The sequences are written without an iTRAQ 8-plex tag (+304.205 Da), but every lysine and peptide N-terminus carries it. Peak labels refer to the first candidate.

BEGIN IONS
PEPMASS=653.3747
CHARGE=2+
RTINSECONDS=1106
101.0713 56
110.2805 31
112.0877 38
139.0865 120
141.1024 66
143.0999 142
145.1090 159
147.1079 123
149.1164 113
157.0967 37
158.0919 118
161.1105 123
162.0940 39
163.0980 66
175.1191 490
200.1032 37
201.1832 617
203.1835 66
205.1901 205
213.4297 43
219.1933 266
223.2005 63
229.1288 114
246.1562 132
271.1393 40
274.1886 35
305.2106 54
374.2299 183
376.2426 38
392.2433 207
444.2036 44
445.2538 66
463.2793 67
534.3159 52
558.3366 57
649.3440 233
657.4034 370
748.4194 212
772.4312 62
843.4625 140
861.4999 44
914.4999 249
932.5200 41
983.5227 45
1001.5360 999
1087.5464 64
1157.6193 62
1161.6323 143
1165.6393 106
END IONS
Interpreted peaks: y1 at 175.1191 | y2 at 246.1562 | y4 at 445.2538 | y5 at 558.3366 | y6 at 657.4034 | y7 at 772.4312 | y8 at 843.4625 | y9 at 914.4999 | b1 at 392.2433 | b2 at 463.2793 | b3 at 534.3159 | b4 at 649.3440 | b5 at 748.4194 | b6 at 861.4999 | b7 at 932.5200 | y1-NH3 at 158.0919 | y2-NH3 at 229.1288 | AQA internal at 271.1393 | imm. Q at 101.0713 | imm. R-NH3 at 112.0877 | whole tag at 305.2106
Proposed peptides: {"SAADVIAQAR": 0.99}
Modifications: only the fixed ones; Molecular formula: C48[13C]7H96N17[15N]O18; Theoretical neutral mass: 1304.7355 Da; Error: -0.5 ppm; Bond coverage: 9 of 9; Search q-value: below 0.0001; Measured neutral mass: 1304.735 Da

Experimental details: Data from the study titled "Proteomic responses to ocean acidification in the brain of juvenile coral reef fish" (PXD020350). Organism of origin: Acanthochromis polyacanthus. Recorded for this sample: material: whole brain; time: juvenile, 5 weeks old; extract: protein, tryptic peptides, SCX fractionated; mixed channels: control and elevated CO2 (short-term, long-term, inter-generational) for sensitive and tolerant parental phenotypes. The enzyme used for digestion was trypsin. Analysis was carried out on Q Exactive HF.